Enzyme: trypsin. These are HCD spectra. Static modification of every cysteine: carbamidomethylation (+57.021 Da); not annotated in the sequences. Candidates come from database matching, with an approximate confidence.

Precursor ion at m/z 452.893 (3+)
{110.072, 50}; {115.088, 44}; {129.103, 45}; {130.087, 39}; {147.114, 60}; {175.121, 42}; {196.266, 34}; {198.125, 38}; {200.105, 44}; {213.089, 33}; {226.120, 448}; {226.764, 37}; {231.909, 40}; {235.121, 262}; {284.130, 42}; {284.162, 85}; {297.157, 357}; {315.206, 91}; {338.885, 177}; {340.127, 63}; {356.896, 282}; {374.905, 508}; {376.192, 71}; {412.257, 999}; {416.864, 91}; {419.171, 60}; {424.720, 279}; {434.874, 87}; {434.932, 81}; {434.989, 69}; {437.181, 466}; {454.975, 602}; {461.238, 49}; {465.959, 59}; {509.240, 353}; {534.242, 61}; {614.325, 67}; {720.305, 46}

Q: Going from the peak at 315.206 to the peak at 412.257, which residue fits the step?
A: Observed difference: 97.051. Matching residue: proline (P). Residue mass: 97.053.

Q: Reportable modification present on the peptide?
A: No, nothing to report.

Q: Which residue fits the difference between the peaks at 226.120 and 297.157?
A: Difference 71.037, in line with alanine (A) (residue mass 71.037).

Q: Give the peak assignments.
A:
147.114  y1
315.206  y3
412.257  y4
614.325  y6
376.192  y7++
424.720  y8++
226.120  b2
297.157  b3
509.240  b5
129.103  y1-H2O
130.087  y1-NH3
198.125  a2
200.105  QA internal
213.089  PD internal
235.121  PH internal
340.127  HSD internal
437.181  DPHS internal
110.072  Imm-H

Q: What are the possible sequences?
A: PQAPDPHSDPPAK
Probability: 99%
Alternatives: none close

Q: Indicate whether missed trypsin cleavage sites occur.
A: None present.

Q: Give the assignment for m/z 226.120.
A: It is b2 at m/z 226.120: the first 2 residues (PQ), charge 1+.

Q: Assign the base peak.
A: Identity of m/z 412.257: y4 - the last 4 residues (PPAK), charge 1+.

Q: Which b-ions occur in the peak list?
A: b2, b3 and b5.